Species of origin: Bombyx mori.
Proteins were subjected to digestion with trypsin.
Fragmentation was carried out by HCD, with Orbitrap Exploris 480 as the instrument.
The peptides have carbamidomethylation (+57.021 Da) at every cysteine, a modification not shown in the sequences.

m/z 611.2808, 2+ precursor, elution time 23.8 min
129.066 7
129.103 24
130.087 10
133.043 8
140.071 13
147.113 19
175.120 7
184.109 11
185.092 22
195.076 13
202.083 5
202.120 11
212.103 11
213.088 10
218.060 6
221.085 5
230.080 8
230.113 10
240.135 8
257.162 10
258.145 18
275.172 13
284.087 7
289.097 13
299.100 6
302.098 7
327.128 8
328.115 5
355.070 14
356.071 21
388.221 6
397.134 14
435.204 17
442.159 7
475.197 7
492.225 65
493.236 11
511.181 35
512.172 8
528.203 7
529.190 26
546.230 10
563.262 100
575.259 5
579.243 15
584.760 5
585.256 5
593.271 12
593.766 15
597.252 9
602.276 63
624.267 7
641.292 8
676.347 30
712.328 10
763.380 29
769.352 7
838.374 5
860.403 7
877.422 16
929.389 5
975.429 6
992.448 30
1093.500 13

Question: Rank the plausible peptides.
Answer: QTDNSLAGCQK (confidence 0.99)

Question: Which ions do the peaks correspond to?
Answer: [(129.066, "internal-AG"), (129.103, "y1-H2O"), (130.087, "y1-NH3"), (133.043, "immonium C(cam)"), (147.113, "y1"), (202.083, "internal-NS"), (202.120, "a2"), (212.103, "b2-H2O"), (213.088, "b2-NH3"), (218.060, "internal-GC"), (230.080, "internal-DN"), (230.113, "b2"), (257.162, "y2-H2O"), (258.145, "y2-NH3"), (275.172, "y2"), (289.097, "internal-CQ"), (327.128, "b3-H2O"), (328.115, "b3-NH3"), (435.204, "y3"), (442.159, "b4-NH3"), (475.197, "y4-NH3"), (492.225, "y4"), (528.203, "b5-H2O"), (529.190, "b5-NH3"), (563.262, "y5"), (602.276, "precursor-H2O^2+"), (641.292, "b6-H2O"), (676.347, "y6"), (712.328, "b7-H2O"), (763.380, "y7"), (769.352, "b8-H2O"), (860.403, "y8-NH3"), (877.422, "y8"), (929.389, "b9-H2O"), (975.429, "y9-NH3"), (992.448, "y9"), (1093.500, "y10")]

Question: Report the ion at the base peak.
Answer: It is y5 at m/z 563.262: the last 5 residues (AGCQK), charge 1+.

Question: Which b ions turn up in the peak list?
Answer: b2.

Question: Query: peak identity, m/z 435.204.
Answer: m/z 435.204 is y3: the last 3 residues (CQK), charge 1+.